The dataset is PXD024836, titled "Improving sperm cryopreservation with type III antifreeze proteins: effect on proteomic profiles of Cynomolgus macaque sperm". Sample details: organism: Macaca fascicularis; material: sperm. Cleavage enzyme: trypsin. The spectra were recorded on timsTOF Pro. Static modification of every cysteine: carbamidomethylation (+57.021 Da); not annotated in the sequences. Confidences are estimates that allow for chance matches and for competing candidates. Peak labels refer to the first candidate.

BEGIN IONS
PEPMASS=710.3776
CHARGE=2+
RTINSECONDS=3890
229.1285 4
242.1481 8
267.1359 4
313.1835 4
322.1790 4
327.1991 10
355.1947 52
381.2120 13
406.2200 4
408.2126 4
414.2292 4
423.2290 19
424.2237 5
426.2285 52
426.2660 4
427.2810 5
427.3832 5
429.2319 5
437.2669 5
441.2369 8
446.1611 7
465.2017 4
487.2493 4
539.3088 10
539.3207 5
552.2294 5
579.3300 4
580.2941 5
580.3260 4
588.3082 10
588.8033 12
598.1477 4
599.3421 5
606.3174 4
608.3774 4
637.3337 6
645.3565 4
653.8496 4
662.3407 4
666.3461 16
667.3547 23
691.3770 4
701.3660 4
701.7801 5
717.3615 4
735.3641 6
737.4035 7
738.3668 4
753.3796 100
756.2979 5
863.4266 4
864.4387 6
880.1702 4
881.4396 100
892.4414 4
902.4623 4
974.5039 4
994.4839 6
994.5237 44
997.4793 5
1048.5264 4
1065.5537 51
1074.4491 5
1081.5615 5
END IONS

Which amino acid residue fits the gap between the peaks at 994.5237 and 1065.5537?
Gap of 71.0300 observed, consistent with residue mass 71.0371 for alanine (A).

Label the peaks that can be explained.
y(2) at 322.1790; y(3) at 423.2290; y(5) at 579.3300; y(6) at 666.3461; y(7) at 753.3796; y(8) at 881.4396; y(9) at 994.5237; y(10) at 1065.5537; y(12)++ at 653.8496; b(3) at 355.1947; b(4) at 426.2285; b(5) at 539.3207; y(7)-H2O at 735.3641; y(8)-H2O at 863.4266; y(10)-NH3 at 1048.5264; y(11)-H2O++ at 588.3082; y(11)-NH3++ at 588.8033; b(4)-H2O at 408.2126; b(11)-NH3 at 1081.5615; a(3) at 327.1991; precursor-H2O++ at 701.3660; int. LQ at 242.1481; int. LQA at 313.1835; int. LQAL at 426.2660; int. QALQ at 441.2369

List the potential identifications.
  [Acetyl]-ALQALQSSGVTFR, 0.99

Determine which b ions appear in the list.
b3, b4 and b5.

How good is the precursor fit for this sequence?
The error is -7.8 ppm relative to the theoretical m/z of 710.3832.

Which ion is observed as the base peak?
That peak, m/z 881.4396, is y(8): the last 8 residues (QSSGVTFR), charge 1+.

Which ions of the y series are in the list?
y2, y3, y5, y6, y7, y8, y9, y10 and y12.